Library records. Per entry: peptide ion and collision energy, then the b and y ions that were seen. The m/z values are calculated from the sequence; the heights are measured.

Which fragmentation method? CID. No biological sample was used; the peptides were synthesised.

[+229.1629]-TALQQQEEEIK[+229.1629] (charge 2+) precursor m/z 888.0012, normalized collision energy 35
[
331.218 : 36 "b1"
376.276 : 100 "y1"
402.255 : 68 "b2"
489.360 : 75 "y2"
515.339 : 77 "b3"
618.402 : 61 "y3"
643.398 : 98 "b4"
722.896 : 1 "y10++"
747.445 : 69 "y4"
771.456 : 70 "b5"
876.488 : 33 "y5"
899.515 : 33 "b6"
1004.546 : 51 "y6"
1028.557 : 57 "b7"
1132.605 : 57 "y7"
1157.600 : 55 "b8"
1260.663 : 64 "y8"
1286.643 : 100 "b9"
1373.747 : 47 "y9"
1399.727 : 90 "b10"
1444.785 : 50 "y10"
]

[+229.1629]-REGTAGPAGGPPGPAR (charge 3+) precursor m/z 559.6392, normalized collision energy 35
[
175.119 : 9 "y1"
193.639 : 1 "b1++"
249.145 : 3 "y5++"
258.161 : 3 "b2++"
286.671 : 2 "b3++"
297.672 : 17 "y6++"
326.182 : 6 "y7++"
337.195 : 3 "b4++"
343.209 : 4 "y3"
354.693 : 2 "y8++"
372.714 : 6 "b5++"
386.271 : 3 "b1"
390.212 : 2 "y9++"
400.230 : 10 "y4"
401.224 : 21 "b6++"
438.738 : 15 "y10++"
449.751 : 28 "b7++"
467.249 : 9 "y11++"
485.269 : 32 "b8++"
497.283 : 47 "y5"
502.767 : 7 "y12++"
513.780 : 28 "b9++"
515.314 : 11 "b2"
542.291 : 100 "b10++"
553.291 : 29 "y13++"
572.335 : 2 "b3"
581.802 : 3 "y14++"
590.817 : 18 "b11++"
594.336 : 42 "y6"
639.344 : 10 "b12++"
646.323 : 2 "y15++"
651.357 : 23 "y7"
667.854 : 30 "b13++"
673.383 : 6 "b4"
708.379 : 54 "y8"
716.381 : 10 "b14++"
744.420 : 8 "b5"
751.899 : 47 "b15++"
779.416 : 17 "y9"
801.442 : 14 "b6"
876.469 : 11 "y10"
898.494 : 1 "b7"
933.490 : 7 "y11"
969.531 : 2 "b8"
1004.527 : 3 "y12"
1026.553 : 3 "b9"
1083.574 : 8 "b10"
1162.596 : 2 "y14"
]

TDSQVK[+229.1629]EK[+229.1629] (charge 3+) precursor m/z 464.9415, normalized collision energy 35
[
188.642 : 4 "y1++"
217.082 : 8 "b2"
253.163 : 1 "y2++"
304.114 : 3 "b3"
376.276 : 30 "y1"
432.173 : 100 "b4"
444.753 : 38 "b6++"
481.326 : 44 "y4++"
505.318 : 38 "y2"
509.274 : 12 "b7++"
531.241 : 17 "b5"
545.355 : 16 "y5++"
588.871 : 39 "y6++"
646.385 : 3 "y7++"
]

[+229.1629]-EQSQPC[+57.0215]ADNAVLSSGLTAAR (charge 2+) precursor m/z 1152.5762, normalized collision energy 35
[
359.213 : 8 "b1"
418.241 : 3 "y4"
487.271 : 15 "b2"
487.785 : 3 "y10++"
531.325 : 2 "y5"
574.303 : 14 "b3"
588.346 : 5 "y6"
673.357 : 2 "y14++"
675.378 : 10 "y7"
702.362 : 76 "b4"
762.410 : 16 "y8"
799.415 : 3 "b5"
801.899 : 1 "y16++"
875.495 : 24 "y9"
959.445 : 6 "b6"
974.563 : 8 "y10"
1030.483 : 9 "b7"
1045.600 : 12 "y11"
1145.509 : 4 "b8"
1159.643 : 51 "y12"
1259.552 : 6 "b9"
1274.670 : 11 "y13"
1330.589 : 11 "b10"
1345.707 : 6 "y14"
1429.658 : 21 "b11"
1505.738 : 5 "y15"
1542.742 : 13 "b12"
1602.790 : 100 "y16"
1629.774 : 2 "b13"
1716.806 : 2 "b14"
1730.849 : 5 "y17"
1773.828 : 1 "b15"
1817.881 : 12 "y18"
1886.911 : 3 "b16"
1945.940 : 5 "y19"
1987.959 : 1 "b17"
]

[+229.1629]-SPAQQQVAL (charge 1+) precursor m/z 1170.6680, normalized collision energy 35
[
485.292 : 6 "b3"
613.351 : 17 "b4"
741.409 : 26 "b5"
854.473 : 20 "y8"
869.468 : 80 "b6"
968.536 : 100 "b7"
1039.573 : 77 "b8"
]

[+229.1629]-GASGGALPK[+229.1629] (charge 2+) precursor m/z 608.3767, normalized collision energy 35
[
287.192 : 7 "b1"
329.228 : 1 "y4++"
358.229 : 11 "b2"
376.276 : 14 "y1"
386.250 : 2 "y6++"
429.766 : 2 "y7++"
445.261 : 11 "b3"
473.328 : 100 "y2"
502.282 : 5 "b4"
559.304 : 12 "b5"
586.413 : 69 "y3"
630.341 : 37 "b6"
657.450 : 4 "y4"
714.471 : 7 "y5"
743.425 : 73 "b7"
771.493 : 13 "y6"
840.478 : 3 "b8"
858.525 : 16 "y7"
929.562 : 5 "y8"
]

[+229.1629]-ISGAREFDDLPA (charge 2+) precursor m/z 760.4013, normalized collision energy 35
[
343.254 : 4 "b1"
422.248 : 1 "b6++"
430.286 : 1 "b2"
487.308 : 1 "b3"
495.782 : 2 "b7++"
517.251 : 2 "y9++"
553.296 : 27 "b8++"
558.345 : 2 "b4"
610.809 : 100 "b9++"
667.351 : 16 "b10++"
714.446 : 2 "b5"
715.878 : 34 "b11++"
1090.516 : 1 "y10"
1177.548 : 3 "y11"
1220.611 : 4 "b9"
1333.695 : 7 "b10"
]